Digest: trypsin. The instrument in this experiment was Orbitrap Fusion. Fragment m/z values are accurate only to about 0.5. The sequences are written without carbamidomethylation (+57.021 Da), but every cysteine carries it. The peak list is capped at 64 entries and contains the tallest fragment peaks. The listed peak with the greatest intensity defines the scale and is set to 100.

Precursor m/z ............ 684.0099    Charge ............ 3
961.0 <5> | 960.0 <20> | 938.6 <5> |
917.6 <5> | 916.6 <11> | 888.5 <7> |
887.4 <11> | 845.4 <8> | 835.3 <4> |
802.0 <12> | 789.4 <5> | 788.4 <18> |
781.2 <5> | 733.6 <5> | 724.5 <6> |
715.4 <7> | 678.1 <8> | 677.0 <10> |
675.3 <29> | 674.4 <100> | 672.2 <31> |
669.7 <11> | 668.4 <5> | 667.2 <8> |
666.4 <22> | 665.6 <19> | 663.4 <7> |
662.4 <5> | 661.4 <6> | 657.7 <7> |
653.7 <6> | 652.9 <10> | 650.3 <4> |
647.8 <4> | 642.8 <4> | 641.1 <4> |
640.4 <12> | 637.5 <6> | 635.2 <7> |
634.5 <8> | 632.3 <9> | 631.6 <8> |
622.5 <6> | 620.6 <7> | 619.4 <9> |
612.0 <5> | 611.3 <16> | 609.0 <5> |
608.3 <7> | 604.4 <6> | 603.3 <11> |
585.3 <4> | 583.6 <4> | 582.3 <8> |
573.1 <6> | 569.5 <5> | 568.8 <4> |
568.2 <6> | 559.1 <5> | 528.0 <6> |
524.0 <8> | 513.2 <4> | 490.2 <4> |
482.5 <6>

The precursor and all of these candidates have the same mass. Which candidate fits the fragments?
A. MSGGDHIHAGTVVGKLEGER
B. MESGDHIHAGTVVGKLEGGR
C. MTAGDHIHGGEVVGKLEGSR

A
Totals of matched b and y ions: 20 for A, 6 for B and 8 for C.

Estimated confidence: 0.99
Ions assigned:
y4	490.2
b12^2+	582.3
y5	603.3
b13^2+	632.3
y19^3+	640.4
y13^2+	677.0
y7	788.4
y7 iso1	789.4
y15^2+	802.0
b8	835.3
y8	887.4
y8 iso1	888.5
y18^2+	916.6
y19^2+	960.0